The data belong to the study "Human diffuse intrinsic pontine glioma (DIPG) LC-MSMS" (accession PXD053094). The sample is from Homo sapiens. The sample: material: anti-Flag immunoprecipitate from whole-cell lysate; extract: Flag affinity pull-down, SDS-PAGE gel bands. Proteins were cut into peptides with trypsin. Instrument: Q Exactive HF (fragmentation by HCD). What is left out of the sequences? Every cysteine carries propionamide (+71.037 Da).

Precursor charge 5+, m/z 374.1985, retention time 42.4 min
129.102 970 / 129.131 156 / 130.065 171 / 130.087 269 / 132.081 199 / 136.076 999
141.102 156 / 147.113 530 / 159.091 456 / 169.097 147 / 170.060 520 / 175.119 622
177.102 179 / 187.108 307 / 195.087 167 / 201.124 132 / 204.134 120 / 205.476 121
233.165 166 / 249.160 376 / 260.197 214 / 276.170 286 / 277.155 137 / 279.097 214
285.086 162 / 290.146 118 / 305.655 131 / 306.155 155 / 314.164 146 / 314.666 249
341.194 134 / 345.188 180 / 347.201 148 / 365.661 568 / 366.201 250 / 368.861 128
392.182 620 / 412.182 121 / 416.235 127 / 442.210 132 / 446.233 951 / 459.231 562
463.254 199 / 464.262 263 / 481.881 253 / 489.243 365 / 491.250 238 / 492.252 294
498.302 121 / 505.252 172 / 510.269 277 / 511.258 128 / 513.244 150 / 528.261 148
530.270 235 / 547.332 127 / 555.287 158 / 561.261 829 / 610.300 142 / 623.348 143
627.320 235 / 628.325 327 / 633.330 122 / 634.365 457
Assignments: no ion series assigned
Possible sequences: no reliable match